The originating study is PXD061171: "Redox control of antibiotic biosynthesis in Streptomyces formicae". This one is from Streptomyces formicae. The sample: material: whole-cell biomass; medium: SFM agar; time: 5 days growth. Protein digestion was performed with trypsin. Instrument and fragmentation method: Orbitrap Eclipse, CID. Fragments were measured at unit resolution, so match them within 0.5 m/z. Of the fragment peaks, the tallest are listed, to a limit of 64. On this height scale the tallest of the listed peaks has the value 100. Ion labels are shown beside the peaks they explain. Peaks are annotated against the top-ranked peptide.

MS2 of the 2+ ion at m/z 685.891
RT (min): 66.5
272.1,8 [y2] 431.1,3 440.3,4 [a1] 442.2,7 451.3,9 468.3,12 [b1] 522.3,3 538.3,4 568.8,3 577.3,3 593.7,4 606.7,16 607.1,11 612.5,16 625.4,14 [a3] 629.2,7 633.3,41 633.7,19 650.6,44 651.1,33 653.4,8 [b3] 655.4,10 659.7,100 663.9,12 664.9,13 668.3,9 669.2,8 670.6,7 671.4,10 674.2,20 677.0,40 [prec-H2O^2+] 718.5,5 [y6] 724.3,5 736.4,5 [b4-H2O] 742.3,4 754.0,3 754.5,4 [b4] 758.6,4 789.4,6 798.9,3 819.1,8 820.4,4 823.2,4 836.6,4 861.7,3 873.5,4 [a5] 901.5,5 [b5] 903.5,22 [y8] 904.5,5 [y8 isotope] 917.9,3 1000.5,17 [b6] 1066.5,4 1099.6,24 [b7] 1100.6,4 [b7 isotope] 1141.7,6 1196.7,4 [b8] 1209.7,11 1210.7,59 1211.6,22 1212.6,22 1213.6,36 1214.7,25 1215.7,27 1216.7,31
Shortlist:
  [+304.2071]-YGQTFVVPR - probable, 90%
Modified residues: a TMTpro tag on the N-terminus | Protein: Tryptophan--tRNA ligase (trpS, A0A291QDI3) | Taxon: Streptomyces formicae | Neutral mass: 1369.767 Da